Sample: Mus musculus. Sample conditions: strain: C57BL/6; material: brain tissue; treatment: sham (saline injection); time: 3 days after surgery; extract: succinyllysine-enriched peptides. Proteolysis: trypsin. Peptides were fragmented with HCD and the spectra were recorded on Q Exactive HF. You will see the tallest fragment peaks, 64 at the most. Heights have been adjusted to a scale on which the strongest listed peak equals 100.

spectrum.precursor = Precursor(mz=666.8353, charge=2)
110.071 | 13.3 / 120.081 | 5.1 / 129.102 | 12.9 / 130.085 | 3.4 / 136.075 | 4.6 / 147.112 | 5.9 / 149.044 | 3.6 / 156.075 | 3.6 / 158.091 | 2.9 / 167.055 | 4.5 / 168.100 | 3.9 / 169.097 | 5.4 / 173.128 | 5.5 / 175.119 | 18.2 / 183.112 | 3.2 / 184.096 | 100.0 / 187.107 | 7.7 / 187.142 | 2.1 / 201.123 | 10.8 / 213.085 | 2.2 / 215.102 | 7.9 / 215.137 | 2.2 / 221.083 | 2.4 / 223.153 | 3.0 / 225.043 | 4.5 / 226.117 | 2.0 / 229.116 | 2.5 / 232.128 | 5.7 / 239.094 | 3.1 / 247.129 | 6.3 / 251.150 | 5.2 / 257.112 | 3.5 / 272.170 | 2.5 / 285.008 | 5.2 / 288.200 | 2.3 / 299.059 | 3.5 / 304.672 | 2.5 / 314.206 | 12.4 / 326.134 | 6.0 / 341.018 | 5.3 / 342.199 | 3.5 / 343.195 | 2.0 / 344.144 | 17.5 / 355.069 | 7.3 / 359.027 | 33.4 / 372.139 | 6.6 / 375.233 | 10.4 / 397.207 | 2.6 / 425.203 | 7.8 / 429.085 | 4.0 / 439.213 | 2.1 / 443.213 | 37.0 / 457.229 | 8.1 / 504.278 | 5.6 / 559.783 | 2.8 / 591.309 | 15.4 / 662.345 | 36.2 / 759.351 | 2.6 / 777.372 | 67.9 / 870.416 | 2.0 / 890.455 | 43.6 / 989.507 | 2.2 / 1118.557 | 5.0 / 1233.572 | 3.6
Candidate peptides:
* VDK(succ)LDASESLR, firm
PTMs: succinylation on K3 | Elemental formula: C55H93N15O23 | Calculated monoisotopic mass: 1331.6569 Da | Mass error: -0.6 ppm | Intensity explained: 53% | Neutral mass: 1331.656 Da | Order taken from the database: V1-D2
Fragment ions:
- 777.37: y7
- 890.46: y8
- 443.21: b3
- 662.35: y6
- 175.12: y1
- 344.14: int. DK(succ)
- 591.31: y5
- 314.21: int. K(succ)L-CO
- 201.12: int. SL
- 375.23: y3
- 457.23: int. DK(succ)L
- 215.10: b2
- 425.20: b3-H2O
- 187.11: a2
- 504.28: y4
- 173.13: int. SL-CO
- 1118.56: y9
- 342.20: int. K(succ)L
- 183.11: int. SL-H2O
- 158.09: y1-NH3
- 559.78: y9 2+
- 229.12: int. LD
- 288.20: y2